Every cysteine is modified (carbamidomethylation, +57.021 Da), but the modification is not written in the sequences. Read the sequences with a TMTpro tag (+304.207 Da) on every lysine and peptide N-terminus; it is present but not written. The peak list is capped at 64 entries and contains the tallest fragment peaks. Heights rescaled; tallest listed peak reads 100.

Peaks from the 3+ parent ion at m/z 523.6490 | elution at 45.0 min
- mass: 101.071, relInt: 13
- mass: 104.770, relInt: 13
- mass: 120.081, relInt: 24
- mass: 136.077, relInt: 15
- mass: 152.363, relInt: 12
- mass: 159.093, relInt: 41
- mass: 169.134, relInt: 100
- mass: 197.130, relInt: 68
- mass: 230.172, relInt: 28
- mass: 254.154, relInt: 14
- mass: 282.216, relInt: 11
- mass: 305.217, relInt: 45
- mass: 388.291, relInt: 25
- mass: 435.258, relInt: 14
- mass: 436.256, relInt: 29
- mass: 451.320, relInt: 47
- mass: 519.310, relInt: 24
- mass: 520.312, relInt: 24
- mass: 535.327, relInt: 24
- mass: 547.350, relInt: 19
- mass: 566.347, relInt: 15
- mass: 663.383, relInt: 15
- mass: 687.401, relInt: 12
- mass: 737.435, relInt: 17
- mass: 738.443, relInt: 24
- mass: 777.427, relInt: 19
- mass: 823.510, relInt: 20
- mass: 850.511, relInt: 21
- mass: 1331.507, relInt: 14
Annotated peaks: 451.32 = y1, 305.22 = whole tag, 436.26 = b1, 535.33 = b2, 777.43 = b4, 566.35 = y2, 663.38 = b3, 101.07 = immonium Q
Proposed sequence: MVQNLLDK - 99%
Modifications: only the fixed ones
Elemental formula: C57[13C]14H123N13[15N]4O19S
Monoisotopic mass: 1567.9253 Da
Explained intensity: 28%
Cleavages seen: 6 of 7
Protein match: Sacsin (Sacs, Q9JLC8)
Order taken from the database: none

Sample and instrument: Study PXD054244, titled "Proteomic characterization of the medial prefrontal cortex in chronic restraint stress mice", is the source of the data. In terms of species, the sample is from Mus musculus. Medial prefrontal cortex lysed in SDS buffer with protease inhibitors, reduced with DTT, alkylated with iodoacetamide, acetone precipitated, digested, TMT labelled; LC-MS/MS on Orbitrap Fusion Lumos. Experimental condition: material: medial prefrontal cortex. The proteins were cleaved with trypsin. Data were collected on Orbitrap Fusion Lumos.